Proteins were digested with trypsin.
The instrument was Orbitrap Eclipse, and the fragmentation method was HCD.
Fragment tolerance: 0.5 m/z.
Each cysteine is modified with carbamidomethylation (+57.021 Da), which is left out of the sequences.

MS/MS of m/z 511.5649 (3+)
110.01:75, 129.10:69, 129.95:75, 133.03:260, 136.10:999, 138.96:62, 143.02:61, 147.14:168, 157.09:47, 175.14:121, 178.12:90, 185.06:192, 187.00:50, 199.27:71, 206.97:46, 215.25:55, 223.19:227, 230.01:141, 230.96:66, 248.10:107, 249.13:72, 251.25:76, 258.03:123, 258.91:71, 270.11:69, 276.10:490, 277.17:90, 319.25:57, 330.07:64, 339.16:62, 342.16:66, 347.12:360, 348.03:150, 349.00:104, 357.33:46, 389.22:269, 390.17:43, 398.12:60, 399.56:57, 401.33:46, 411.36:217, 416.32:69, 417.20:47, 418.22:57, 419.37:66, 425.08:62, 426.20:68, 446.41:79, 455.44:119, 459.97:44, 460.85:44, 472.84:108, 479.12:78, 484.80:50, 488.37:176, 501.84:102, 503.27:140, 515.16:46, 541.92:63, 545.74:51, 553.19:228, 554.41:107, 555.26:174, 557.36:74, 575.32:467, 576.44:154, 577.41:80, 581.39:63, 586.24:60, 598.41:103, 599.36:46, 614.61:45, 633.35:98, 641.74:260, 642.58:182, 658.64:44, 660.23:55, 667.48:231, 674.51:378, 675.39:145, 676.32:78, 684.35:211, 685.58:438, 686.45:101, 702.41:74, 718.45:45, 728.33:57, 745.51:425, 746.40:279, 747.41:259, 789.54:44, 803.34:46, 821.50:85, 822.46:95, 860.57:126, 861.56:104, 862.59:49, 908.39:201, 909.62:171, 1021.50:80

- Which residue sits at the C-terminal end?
  It is arginine (R).

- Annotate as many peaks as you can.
  y1 +R at 175.14; y5 at 553.19; y6 +M at 684.35; y7 +H at 821.50; y7 2+ at 411.36; y8 +S at 908.39; y9 +L at 1021.50; y11 2+ +SS at 598.41; y12 2+ +S at 641.74; y13 2+ +S at 685.58; a2 at 223.19; immonium H at 110.01; immonium Y at 136.10

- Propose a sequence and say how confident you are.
  YSSSSLSHMGAYSR
Posterior probability: 0.99
Alternatives: none close

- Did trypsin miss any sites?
  None.

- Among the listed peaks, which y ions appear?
  y1, y5, y6, y7, y8, y9, y11, y12 and y13.

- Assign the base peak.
  The peak at m/z 136.10 is assigned to immonium Y, which represents the immonium ion of tyrosine.

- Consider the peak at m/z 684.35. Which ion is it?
  Peak at m/z 684.35, assigned y6: the last 6 residues (MGAYSR), charge 1+.